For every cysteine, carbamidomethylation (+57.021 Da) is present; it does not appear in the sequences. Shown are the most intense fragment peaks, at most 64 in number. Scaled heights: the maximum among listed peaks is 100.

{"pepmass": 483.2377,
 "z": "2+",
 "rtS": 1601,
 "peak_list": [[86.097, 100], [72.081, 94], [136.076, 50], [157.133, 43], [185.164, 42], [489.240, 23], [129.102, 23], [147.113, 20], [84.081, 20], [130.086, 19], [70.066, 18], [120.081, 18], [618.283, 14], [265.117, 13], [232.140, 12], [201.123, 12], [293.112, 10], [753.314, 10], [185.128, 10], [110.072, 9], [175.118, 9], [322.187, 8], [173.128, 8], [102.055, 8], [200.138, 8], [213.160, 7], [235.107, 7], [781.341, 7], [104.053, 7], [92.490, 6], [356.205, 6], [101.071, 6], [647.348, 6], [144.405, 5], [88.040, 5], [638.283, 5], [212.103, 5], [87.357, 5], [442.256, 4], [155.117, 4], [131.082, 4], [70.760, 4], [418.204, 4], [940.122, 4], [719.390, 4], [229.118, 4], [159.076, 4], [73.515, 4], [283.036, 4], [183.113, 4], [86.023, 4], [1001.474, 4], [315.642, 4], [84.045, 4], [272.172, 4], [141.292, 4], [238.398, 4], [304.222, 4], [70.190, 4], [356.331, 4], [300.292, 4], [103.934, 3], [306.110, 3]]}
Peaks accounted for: 84.045 imm(E-H2O) | 86.097 imm(L/I) | 102.055 imm(E) | 136.076 imm(Y) | 157.133 a2 | 175.118 y1 | 185.128 b2 | 232.140 y2 | 418.204 y4 | 489.240 y5 | 618.283 y6 | 781.341 y7
Interpretation: ALYEAGEGR
Probability: 99%
Could also be: none found
Mods: none | Error: -0.6 ppm | Intensity explained: 36% | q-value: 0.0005 | Stretches of unproven order: A1-L2, G6-E7

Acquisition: Derived from Sparus aurata. Cleaved with trypsin. Recorded on Q Exactive.